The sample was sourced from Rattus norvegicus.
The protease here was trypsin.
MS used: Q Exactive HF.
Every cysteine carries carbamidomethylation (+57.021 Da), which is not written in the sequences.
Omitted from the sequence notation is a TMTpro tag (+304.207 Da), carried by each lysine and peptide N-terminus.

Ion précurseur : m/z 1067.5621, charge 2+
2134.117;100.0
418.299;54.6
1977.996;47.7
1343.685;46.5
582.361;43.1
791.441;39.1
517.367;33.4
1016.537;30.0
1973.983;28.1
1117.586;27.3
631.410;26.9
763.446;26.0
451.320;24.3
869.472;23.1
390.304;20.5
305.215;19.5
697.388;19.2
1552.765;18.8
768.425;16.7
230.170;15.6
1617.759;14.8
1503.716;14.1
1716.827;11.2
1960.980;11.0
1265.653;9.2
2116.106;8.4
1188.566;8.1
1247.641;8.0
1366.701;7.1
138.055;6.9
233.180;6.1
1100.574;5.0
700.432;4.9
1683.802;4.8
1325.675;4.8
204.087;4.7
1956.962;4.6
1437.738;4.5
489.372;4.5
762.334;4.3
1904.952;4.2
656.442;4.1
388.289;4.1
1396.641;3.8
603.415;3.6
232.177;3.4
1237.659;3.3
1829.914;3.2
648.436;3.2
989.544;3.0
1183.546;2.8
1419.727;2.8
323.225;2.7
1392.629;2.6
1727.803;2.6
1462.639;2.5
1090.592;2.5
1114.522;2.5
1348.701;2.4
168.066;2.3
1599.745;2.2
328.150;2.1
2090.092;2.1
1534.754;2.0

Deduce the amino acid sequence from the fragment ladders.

Neutral precursor mass: 2133.110 Da, from m/z 1067.5621 at charge 2+.

With water plus a proton (19.018) as the starting point, the y ladder from the C-terminus reads:
y1 451.320: +432.302 = K(+304.21)
y2 582.361: +131.041 = M
y3 697.388: +115.027 = D
y4 768.425: +71.037 = A
y5 869.472: +101.047 = T
y6 1016.537: +147.065 = F
y7 1117.586: +101.049 = T
y9 1343.685: +226.099 = a gap, perhaps E + P
y10 1503.716: +160.031 = C(+57.02)
y11 1617.759: +114.043 = N
y12 1716.827: +99.068 = V
Difference between MH+ and the last y ion: 417.29 = L/I with the terminal +304.21

b ions: N-terminus first, starting mass one proton (1.007):
b1 418.299: +417.292 = L/I with the terminal +304.21
b2 517.367: +99.068 = V
b3 631.410: +114.043 = N
b4 791.441: +160.031 = C(+57.02)
b? 1265.653: +474.212 = residues not identified by this step
b? 1366.701: +101.048 = T
b? 1437.738: +71.037 = A
b? 1552.765: +115.027 = D
b? 1683.802: +131.037 = M
From the end of the b ladder to the whole peptide (MH+, less water): 432.30 = K(+304.21)

These steps get as far as LVNC(226.099 Da)TFTADMK, leaving the gaps open. Any L could be I.

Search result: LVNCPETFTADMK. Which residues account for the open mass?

226.099 = PE (calculated 226.095)
The peptide's calculated mass is 2133.110 Da.

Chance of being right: 99%
Matched peaks: 305.22 tag ion; 328.15 PET internal; 390.30 a1+; 418.30 b1+; 451.32 y1+; 489.37 a2+; 517.37 b2+; 582.36 y2+; 603.42 a3+; 631.41 b3+; 697.39 y3+; 763.45 a4+; 768.43 y4+; 791.44 b4+; 869.47 y5+; 1016.54 y6+; 1100.57 b7-H2O+; 1117.59 y7+; 1237.66 a8+; 1247.64 b8-H2O+; 1265.65 b8+; 1325.68 y9-H2O+; 1343.69 y9+; 1348.70 b9-H2O+; 1366.70 b9+; 1419.73 b10-H2O+; 1437.74 b10+; 1503.72 y10+; 1534.75 b11-H2O+; 1552.77 b11+; 1599.75 y11-H2O+; 1617.76 y11+; 1683.80 b12+; 1716.83 y12+; 2134.12 parent+